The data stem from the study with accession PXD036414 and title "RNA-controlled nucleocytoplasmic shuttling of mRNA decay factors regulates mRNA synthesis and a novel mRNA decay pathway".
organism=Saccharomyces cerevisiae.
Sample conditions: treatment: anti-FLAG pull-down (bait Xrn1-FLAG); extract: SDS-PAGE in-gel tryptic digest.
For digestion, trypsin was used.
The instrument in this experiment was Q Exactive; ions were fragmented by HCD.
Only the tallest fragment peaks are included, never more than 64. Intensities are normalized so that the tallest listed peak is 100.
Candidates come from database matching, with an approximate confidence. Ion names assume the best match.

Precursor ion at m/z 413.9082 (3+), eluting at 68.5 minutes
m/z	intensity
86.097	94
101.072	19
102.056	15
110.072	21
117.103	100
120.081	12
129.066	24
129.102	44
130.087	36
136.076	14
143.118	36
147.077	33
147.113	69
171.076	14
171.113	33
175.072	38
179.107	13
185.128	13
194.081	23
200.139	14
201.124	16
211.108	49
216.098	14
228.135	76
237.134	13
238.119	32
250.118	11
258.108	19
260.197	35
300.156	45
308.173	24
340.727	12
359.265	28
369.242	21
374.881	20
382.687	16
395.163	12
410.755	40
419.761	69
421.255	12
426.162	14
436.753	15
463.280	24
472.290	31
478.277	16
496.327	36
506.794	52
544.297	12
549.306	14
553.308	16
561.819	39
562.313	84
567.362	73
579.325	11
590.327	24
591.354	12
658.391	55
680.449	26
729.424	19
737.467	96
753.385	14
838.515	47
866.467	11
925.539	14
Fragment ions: 147.11 = y1; 260.20 = y2; 359.27 = y3; 496.33 = y4; 567.36 = y5; 680.45 = y6; 340.73 = y6++; 737.47 = y7; 369.24 = y7++; 838.52 = y8; 419.76 = y8++; 463.28 = y9++; 506.79 = y10++; 228.14 = b2; 129.10 = y1-H2O; 130.09 = y1-NH3; 410.76 = y8-H2O++; 561.82 = y11-H2O++; 562.31 = y11-NH3++; 211.11 = b2-NH3; 200.14 = a2; 143.12 = int. GL-CO; 147.08 = int. SS-CO; 171.11 = int. GL; 175.07 = int. SS; 185.13 = int. LA; 216.10 = int. QS; 237.13 = int. HV; 308.17 = int. AHV; 421.26 = int. LAHV; 86.10 = immonium L/I; 101.07 = immonium Q; 110.07 = immonium H
Putative IDs:
* VQSSTGLAHVLK: confident
PTMs: none | Chemical formula: C54H94N16O17 | Precursor mass error: +3.6 ppm | Explained intensity: 66% | Measured neutral mass: 1238.703 Da | Order not shown by the fragments: V1-Q2